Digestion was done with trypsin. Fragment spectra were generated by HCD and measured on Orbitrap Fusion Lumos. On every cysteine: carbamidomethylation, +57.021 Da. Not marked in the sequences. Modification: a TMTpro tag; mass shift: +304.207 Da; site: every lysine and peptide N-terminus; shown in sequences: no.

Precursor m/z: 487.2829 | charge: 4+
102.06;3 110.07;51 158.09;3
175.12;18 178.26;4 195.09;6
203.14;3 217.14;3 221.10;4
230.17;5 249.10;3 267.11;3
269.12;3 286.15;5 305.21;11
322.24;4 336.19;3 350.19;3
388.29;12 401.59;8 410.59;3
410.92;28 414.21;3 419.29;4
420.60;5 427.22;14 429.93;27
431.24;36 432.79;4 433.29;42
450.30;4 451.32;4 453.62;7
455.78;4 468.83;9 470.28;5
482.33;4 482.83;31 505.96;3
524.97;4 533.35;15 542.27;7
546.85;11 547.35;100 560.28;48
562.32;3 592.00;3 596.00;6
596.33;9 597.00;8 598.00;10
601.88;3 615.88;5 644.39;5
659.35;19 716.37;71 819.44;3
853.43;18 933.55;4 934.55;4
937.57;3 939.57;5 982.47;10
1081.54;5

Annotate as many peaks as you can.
{"b4^2+": 547.35, "y7": 716.37, "H immonium": 110.07, "y5": 560.28, "b2^2+": 433.29, "y4": 431.24, "b3^2+": 482.83, "b5^3+": 410.92, "b6^3+": 429.93, "y6": 659.35, "y1": 175.12, "y8": 853.43, "y8^2+": 427.22, "whole tag": 305.21, "y9": 982.47, "y5-18": 542.27, "internal HG": 195.09, "y2-17": 286.15, "b6^2+": 644.39, "b5^2+": 615.88, "y10": 1081.54, "b9^3+": 524.97, "y1-17": 158.09, "internal EH": 267.11, "b8^3+": 505.96, "E immonium": 102.06, "internal EH-18": 249.10, "y4-17": 414.21}

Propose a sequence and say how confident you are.
1) QKVEHGVEGAQR - 99%

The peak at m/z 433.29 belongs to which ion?
At m/z 433.29 the ion is b2^2+, which denotes the first 2 residues (QK), charge 2+.

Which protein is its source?
Junctophilin-2 (Jph2, Q9ET78), residues 358 to 369.

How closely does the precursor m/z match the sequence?
We calculate m/z 487.2820, so the error is +1.8 ppm.

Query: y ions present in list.
y1, y4, y5, y6, y7, y8, y9 and y10.